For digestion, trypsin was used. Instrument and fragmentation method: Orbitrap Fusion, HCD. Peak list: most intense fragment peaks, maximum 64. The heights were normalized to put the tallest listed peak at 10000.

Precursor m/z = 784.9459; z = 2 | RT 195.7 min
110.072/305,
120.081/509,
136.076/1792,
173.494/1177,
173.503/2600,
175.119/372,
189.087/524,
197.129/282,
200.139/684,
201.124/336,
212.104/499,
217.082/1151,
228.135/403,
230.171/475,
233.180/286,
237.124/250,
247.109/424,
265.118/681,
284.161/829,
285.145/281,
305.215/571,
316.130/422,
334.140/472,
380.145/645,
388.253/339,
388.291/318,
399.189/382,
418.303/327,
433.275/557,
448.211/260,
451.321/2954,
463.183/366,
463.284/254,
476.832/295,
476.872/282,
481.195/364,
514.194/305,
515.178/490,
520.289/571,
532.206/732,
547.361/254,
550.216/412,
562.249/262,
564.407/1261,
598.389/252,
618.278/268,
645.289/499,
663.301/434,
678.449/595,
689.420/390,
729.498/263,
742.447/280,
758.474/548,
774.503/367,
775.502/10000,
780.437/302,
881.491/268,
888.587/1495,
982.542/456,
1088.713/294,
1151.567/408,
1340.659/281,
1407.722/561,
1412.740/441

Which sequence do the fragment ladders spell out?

The precursor ion (m/z 784.9459, charge 2+) has a neutral mass of 1567.877 Da.

Beginning at water plus a proton (19.018), read the y ions from the C-terminus:
y1 451.321: +432.303 = K(+304.21)
y2 564.407: +113.086 = L/I
y3 678.449: +114.042 = N
y4 775.502: +97.053 = P
y5 888.587: +113.085 = L/I
y7 1088.713: +200.126 = a mass that would fit L/I + S, or T + V
Step from the final y ion to the whole peptide (MH+): 480.17 = a stretch that the mass alone does not identify

Beginning at a proton (1.007), read the b ions from the N-terminus:
b2 217.082: +216.075 = a mass that would fit D + T, or E + S
b3 380.145: +163.063 = Y
b4 481.195: +101.050 = T

These singly charged ions give only part of the sequence: [216.075 Da]YT[200.126 Da]LPNLK[+304.2071]. Leu and Ile weigh the same, so both are written L.

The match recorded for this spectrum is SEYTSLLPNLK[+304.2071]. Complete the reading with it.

- SE: calculated 216.075, observed 216.075
- SL: calculated 200.116, observed 200.126
Peptide mass: 1567.878 Da (calculated).

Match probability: 99%
What each peak is: 451.32 y1, 564.41 y2, 678.45 y3, 775.50 y4, 888.59 y5, 1088.71 y7, 217.08 b2, 380.15 b3, 481.20 b4, 758.47 y4-17, 463.18 b4-18, 550.22 b5-18, 663.30 b6-18, 189.09 a2, 200.14 int(NL-28), 201.12 int(SL), 212.10 int(PN), 228.14 int(NL), 237.12 int(YT-28), 247.11 int(YT-18), 265.12 int(YT), 136.08 imm. Y, 305.22 intact tag